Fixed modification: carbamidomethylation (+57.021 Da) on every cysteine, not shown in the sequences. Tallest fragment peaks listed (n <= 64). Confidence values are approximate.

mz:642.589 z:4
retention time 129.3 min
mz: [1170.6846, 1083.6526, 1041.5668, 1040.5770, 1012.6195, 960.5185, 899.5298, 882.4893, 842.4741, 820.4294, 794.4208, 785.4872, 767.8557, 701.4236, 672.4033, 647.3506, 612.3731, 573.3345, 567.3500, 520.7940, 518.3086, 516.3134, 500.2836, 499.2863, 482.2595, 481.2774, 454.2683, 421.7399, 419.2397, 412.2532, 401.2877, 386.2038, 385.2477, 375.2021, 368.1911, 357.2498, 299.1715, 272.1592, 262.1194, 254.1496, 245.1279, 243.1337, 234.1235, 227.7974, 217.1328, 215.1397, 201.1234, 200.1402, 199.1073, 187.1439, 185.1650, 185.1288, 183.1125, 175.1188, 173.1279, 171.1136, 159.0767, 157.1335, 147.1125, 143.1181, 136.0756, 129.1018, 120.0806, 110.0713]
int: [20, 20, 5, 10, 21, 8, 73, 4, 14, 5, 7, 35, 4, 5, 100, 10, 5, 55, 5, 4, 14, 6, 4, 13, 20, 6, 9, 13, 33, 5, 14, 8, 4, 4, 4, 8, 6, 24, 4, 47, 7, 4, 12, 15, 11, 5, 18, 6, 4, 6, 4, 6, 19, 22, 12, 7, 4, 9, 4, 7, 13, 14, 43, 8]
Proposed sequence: NFIEKVEALTKEELEFEVPFR 90%
Calculated mass: 2566.3319 Da
Intensity explained: 16%
Bond coverage: 7 of 20
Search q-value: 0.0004
Precursor neutral mass: 2566.327 Da
Stretches of unproven order: N1-F2, E4-E15, P19-F20
Ions assigned: 175.1188 = y1 | 419.2397 = y3 | 518.3086 = y4 | 647.3506 = y5 | 794.4208 = y6 | 262.1194 = b2 | 375.2021 = b3 | 234.1235 = a2 | 120.0806 = imm F
Probably mixed in: ISALNIVGDLLR, charge 2, m/z 642.39; its peaks: 201.1234 = b2 | 272.1592 = b3 | 401.2877 = y3 | 499.2863 = b5 | 516.3134 = y4 | 573.3345 = y5 | 612.3731 = b6 | 672.4033 = y6 | 785.4872 = y7 | 899.5298 = y8 | 1012.6195 = y9 | 1083.6526 = y10 | 1170.6846 = y11

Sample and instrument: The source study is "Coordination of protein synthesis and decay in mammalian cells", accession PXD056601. The sample was obtained from Mus musculus. Protein digestion was performed with trypsin. Fragmentation was carried out by HCD, with Orbitrap Exploris 480 as the instrument.